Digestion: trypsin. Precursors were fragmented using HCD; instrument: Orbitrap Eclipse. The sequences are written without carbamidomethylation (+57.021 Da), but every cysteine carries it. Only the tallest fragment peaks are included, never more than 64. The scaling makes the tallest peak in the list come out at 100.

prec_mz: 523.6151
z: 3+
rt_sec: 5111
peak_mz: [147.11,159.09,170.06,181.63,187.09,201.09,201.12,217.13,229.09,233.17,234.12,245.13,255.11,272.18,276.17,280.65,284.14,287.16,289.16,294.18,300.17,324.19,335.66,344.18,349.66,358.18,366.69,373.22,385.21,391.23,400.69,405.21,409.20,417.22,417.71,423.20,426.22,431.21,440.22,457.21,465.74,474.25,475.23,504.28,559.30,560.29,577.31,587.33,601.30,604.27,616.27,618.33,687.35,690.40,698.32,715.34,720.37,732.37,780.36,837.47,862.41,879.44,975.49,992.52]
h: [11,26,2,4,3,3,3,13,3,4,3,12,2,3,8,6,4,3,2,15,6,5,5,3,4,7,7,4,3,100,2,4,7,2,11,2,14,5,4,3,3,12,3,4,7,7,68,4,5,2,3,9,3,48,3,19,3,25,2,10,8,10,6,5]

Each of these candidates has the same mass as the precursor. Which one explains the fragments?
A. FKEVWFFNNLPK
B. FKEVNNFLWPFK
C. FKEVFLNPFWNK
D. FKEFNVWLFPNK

B fits best.

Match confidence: very high
Peak labels: 147.11 y1, 159.09 immonium W, 217.13 internal-PF-CO, 229.09 internal-NN, 245.13 internal-PF, 272.18 internal-LW-CO, 276.17 b2, 280.65 y4-NH3^2, 284.14 internal-WP, 289.16 y4^2, 294.18 y2, 300.17 internal-LW, 358.18 b6-NH3^2, 366.69 b6^2, 373.22 y3-H2O, 391.23 y3, 405.21 b3, 431.21 internal-WPF, 440.22 b7^2, 457.21 internal-EVNN, 504.28 b4, 559.30 y4-H2O, 560.29 y4-NH3, 577.31 y4, 601.30 b5-NH3, 618.33 b5, 690.40 y5, 715.34 b6-NH3, 732.37 b6, 837.47 y6, 862.41 b7-NH3, 879.44 b7, 975.49 b8-NH3, 992.52 b8